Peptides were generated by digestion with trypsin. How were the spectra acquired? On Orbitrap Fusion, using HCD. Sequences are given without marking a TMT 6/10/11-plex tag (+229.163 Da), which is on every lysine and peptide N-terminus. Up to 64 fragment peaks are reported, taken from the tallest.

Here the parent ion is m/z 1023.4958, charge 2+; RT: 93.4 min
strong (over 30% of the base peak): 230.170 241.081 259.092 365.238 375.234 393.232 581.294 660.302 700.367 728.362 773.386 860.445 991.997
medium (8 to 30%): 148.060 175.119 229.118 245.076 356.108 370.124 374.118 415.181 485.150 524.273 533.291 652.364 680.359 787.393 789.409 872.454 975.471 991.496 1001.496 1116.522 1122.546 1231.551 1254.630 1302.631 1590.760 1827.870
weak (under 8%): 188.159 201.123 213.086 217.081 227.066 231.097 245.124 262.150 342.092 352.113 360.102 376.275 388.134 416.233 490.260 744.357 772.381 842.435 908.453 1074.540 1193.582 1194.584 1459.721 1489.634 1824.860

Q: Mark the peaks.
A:
y1 175.119
cleaved tag 230.170
y2-NH3 245.124
y2 262.150
a1 365.238
y3 375.234
b1 393.232
int. PTTD 415.181
y4 490.260
b2 524.273
b3 581.294
a4 700.367
b4 728.362
y7-NH3 772.381
y7 789.409
y8-H2O 842.435
y8 860.445
b6-CH4SO 908.453
y9 975.471
precursor-CH4SO++ 991.496
y10 1074.540
b8-CH4SO 1122.546
b9-CH4SO 1193.582
b9-CH4SO isotope 1194.584
y12-CH4SO 1254.630

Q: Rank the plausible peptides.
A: YMGFPM(+15.99)VDAPTTDISR (confidence 0.99)

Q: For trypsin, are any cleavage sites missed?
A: Zero.

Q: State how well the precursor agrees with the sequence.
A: m/z calculated: 1023.4973. Resulting error: -1.5 ppm.